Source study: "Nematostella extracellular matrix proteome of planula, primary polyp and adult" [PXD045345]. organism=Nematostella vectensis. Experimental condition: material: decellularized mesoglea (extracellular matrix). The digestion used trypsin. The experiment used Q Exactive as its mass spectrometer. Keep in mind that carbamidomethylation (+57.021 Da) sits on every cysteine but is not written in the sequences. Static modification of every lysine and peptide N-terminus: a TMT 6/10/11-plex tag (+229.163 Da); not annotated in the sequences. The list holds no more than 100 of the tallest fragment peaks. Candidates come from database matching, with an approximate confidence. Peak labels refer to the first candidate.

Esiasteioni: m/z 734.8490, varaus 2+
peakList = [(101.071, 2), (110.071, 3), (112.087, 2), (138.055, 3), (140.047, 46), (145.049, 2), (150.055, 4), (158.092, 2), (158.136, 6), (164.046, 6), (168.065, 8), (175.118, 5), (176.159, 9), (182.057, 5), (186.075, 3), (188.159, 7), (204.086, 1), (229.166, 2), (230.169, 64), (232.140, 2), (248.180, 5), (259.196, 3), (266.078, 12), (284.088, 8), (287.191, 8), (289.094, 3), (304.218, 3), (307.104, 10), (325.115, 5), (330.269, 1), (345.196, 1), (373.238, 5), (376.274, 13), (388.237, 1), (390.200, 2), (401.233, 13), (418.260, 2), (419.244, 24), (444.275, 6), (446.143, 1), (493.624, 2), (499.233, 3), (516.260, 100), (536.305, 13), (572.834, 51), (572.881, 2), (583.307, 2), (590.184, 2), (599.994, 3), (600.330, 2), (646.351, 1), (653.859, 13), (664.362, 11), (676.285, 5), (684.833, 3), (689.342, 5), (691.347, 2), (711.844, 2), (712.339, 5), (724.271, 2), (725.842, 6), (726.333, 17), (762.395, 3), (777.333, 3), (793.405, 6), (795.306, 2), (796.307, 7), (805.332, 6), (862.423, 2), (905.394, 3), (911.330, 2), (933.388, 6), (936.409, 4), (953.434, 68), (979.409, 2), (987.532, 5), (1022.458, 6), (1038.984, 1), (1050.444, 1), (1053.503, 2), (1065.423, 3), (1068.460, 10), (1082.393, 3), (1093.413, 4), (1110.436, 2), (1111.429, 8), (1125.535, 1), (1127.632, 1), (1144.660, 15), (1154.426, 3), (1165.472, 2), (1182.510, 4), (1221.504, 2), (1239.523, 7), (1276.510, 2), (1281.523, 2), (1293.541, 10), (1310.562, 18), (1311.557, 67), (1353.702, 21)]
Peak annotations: 376.274 y1+, 536.305 y2+, 664.362 y3+, 793.405 y4+, 953.434 y5+, 1068.460 y6+, 1182.510 y7+, 287.191 b1+, 401.233 b2+, 516.260 b3+, 676.285 b4+, 805.332 b5+, 933.388 b6+, 1093.413 b7+, 646.351 y3-H2O+, 936.409 y5-NH3+, 1050.444 y6-H2O+, 1165.472 y7-NH3+, 499.233 b3-NH3+, 259.196 a1+, 373.238 a2+, 777.333 a5+, 905.394 a6+, 1065.423 a7+, 725.842 p-H2O++, 726.333 p-NH3++, 101.071 imm Q, 230.169 whole tag
Best match: GNN[+0.9840]CEQCK (0.99)
Molecular formula: C52[13C]8H99N15[15N]2O21S2; Error: -1.2 ppm; Bonds covered: 7 of 7; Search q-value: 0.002; From protein: Laminin subunit gamma-1 (NEMVEDRAFT_v1g119462, A7SIF3); Location: 678-685; Species: Nematostella vectensis; Precursor neutral mass: 1467.683 Da